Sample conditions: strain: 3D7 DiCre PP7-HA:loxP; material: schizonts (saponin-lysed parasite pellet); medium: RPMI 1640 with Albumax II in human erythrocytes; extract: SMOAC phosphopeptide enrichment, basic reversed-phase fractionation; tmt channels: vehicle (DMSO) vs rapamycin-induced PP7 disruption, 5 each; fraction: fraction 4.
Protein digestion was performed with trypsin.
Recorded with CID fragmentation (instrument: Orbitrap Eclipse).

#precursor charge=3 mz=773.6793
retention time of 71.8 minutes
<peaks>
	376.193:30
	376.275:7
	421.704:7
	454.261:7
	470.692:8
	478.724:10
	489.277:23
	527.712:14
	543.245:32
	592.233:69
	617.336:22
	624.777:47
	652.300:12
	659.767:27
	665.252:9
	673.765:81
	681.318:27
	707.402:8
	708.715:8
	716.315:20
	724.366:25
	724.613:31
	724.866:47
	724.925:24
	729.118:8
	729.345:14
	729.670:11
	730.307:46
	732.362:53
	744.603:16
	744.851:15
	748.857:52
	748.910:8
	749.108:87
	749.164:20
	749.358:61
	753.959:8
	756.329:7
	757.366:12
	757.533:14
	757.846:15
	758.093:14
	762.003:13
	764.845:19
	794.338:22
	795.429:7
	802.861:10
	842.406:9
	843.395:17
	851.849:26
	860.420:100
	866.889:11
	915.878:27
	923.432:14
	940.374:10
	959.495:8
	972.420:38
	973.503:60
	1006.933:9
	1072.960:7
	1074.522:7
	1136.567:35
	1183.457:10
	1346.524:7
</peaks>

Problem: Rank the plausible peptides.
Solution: [+229.1629]-SHFS[+79.9663]GDNEYIQDQLSNR (85%) or [+229.1629]-S[+79.9663]HFSGDNEYIQDQLSNR (15%)

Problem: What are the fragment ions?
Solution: 376.193 = y3; 421.704 = b6-H3PO4²⁺; 454.261 = b2; 470.692 = b6²⁺; 478.724 = b7-H3PO4²⁺; 489.277 = y4; 527.712 = b7²⁺; 543.245 = b8-H3PO4²⁺; 592.233 = b8²⁺; 617.336 = y5; 624.777 = b9-H3PO4²⁺; 665.252 = b9-NH3²⁺; 673.765 = b9²⁺; 681.318 = b10-H3PO4²⁺; 730.307 = b10²⁺; 732.362 = y6; 794.338 = b11²⁺; 802.861 = b12-H3PO4²⁺; 843.395 = y7-NH3; 851.849 = b12²⁺; 860.420 = y7; 866.889 = b13-H3PO4²⁺; 915.878 = b13²⁺; 923.432 = b14-H3PO4²⁺; 940.374 = b6; 972.420 = b14²⁺; 973.503 = y8; 1006.933 = b15-H2O²⁺; 1072.960 = b16²⁺; 1136.567 = y9; 1183.457 = b8; 1346.524 = b9

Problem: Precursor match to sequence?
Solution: m/z calculated: 773.6795. Resulting error: -0.3 ppm.